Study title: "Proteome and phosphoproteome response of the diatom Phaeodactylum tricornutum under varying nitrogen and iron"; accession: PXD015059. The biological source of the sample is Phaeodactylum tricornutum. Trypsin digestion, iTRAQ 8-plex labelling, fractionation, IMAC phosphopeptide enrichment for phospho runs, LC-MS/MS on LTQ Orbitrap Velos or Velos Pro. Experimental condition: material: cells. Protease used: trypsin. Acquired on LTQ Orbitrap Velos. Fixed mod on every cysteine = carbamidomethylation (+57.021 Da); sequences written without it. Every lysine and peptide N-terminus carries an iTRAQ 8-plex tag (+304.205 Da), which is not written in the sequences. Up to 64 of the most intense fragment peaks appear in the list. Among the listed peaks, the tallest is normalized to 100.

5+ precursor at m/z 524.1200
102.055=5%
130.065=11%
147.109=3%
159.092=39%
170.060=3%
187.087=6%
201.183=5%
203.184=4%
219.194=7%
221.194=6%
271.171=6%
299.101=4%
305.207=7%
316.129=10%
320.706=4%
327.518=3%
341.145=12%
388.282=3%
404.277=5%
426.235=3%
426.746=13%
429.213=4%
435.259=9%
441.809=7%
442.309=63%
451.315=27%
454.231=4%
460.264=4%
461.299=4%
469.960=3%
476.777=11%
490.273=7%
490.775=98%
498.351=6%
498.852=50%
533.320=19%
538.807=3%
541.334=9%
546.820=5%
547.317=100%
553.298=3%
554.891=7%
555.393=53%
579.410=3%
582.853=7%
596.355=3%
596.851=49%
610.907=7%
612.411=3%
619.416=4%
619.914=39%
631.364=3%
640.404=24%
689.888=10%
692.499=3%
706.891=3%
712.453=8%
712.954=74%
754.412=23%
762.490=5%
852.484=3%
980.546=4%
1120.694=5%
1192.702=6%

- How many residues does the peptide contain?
  14 residues in total.

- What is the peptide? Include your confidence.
  * VHVPDQLVWELIKK: 0.90

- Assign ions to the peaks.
  102.055 imm. E; 159.092 imm. W; 271.171 b2^2; 316.129 internal-WE; 320.706 b3^2; 341.145 internal-PDQ; 404.277 b1; 426.746 b5^2; 429.213 internal-WEL; 442.309 y2^2; 451.315 y1; 490.775 b6^2; 498.852 y3^2; 538.807 b7-17^2; 541.334 b2; 547.317 b7^2; 553.298 internal-PDQLV; 555.393 y4^2; 596.851 b8^2; 610.907 y5-18^2; 612.411 a3; 619.914 y5^2; 640.404 b3; 689.888 b9^2; 712.954 y6^2; 754.412 b10^2; 762.490 y7^2; 852.484 b5; 980.546 b6; 1192.702 b8

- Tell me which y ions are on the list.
  y1, y2, y3, y4, y5, y6 and y7.

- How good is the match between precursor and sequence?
  By calculation the m/z is 524.1259, which means an error of -11.3 ppm.

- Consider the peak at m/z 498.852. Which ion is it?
  Assignment for m/z 498.852: y3^2, i.e. the last 3 residues (IKK), charge 2+.

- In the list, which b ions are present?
  b1, b2, b3, b5, b6, b7, b8, b9 and b10.